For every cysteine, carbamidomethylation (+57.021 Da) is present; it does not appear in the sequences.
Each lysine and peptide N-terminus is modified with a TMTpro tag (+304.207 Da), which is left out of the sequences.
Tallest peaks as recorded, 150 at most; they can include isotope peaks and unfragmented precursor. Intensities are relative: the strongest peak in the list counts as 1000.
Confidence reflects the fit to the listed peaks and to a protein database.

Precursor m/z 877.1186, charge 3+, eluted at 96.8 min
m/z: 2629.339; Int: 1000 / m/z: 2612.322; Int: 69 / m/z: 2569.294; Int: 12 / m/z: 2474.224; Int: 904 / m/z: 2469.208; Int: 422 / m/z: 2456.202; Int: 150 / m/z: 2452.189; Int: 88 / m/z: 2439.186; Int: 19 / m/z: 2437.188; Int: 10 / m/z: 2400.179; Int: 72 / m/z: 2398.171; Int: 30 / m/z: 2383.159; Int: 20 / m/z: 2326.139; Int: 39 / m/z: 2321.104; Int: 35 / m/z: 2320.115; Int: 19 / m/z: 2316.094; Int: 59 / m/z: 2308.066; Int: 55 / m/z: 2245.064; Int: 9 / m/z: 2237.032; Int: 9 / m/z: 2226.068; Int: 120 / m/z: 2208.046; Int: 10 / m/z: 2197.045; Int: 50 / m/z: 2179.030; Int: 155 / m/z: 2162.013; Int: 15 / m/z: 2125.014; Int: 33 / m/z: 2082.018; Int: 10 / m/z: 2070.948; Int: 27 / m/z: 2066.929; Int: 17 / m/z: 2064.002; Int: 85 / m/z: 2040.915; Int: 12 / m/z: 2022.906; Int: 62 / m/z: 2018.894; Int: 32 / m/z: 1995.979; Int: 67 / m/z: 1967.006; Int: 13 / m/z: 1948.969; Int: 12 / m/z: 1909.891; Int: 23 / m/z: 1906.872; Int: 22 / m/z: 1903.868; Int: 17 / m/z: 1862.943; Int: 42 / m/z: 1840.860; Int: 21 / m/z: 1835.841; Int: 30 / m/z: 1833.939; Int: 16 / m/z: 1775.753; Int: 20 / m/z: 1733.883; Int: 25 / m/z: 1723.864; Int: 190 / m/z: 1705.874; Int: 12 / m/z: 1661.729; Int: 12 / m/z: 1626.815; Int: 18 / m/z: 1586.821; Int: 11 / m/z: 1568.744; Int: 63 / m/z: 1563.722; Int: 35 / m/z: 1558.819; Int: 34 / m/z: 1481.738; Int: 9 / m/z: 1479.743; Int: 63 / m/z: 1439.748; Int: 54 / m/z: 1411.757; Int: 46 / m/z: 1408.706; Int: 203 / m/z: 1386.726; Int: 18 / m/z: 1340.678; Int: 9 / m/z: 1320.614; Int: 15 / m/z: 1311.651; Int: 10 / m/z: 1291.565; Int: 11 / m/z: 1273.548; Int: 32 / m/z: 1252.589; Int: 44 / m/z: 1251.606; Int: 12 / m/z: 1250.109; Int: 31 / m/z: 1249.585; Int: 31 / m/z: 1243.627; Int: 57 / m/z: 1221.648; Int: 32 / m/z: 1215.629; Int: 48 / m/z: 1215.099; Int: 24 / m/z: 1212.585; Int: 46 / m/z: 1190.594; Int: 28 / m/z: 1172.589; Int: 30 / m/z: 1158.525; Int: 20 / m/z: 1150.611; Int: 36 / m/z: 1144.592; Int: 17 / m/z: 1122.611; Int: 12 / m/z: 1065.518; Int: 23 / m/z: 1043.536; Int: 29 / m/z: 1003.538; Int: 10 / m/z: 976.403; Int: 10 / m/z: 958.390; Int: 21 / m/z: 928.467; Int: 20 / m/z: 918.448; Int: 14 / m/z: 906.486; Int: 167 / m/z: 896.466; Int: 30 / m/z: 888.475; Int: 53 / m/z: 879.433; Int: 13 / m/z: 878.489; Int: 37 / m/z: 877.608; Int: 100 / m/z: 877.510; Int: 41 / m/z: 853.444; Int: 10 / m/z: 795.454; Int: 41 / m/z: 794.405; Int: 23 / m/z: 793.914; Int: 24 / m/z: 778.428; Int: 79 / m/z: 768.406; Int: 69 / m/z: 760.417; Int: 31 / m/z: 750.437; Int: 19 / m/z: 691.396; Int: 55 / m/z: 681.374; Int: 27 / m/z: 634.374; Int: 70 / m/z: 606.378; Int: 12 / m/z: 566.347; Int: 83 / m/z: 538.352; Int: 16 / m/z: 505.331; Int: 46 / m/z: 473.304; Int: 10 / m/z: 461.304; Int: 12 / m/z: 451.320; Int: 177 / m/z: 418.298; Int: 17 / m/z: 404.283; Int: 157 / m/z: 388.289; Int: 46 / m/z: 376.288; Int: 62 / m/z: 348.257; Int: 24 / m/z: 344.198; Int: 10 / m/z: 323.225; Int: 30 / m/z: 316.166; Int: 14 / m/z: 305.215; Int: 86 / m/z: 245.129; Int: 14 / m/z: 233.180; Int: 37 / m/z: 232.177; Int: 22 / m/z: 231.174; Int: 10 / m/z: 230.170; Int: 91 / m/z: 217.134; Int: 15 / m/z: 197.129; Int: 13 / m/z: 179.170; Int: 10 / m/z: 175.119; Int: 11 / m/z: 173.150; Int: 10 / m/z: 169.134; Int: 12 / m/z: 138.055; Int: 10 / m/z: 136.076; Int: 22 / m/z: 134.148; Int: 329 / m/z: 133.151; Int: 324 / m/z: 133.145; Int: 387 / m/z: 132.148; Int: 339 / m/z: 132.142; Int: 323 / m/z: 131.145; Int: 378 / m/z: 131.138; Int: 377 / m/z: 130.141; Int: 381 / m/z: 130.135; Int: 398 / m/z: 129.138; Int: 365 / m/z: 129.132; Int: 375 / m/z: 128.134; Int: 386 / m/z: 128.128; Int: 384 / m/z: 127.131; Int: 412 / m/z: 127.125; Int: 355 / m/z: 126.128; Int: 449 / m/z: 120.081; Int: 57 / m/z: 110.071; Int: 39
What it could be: unidentified
Precursor neutral mass: 2628.334 Da

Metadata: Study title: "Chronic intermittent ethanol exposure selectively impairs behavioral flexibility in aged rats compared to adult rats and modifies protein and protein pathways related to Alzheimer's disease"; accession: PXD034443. Species: Rattus norvegicus. Sample details: material: hippocampus; time: young adult (8 weeks old at start); tmt mix: ethanol gavage and water gavage rats; fraction: 5. Protein cleavage by trypsin. Instrument | Q Exactive HF.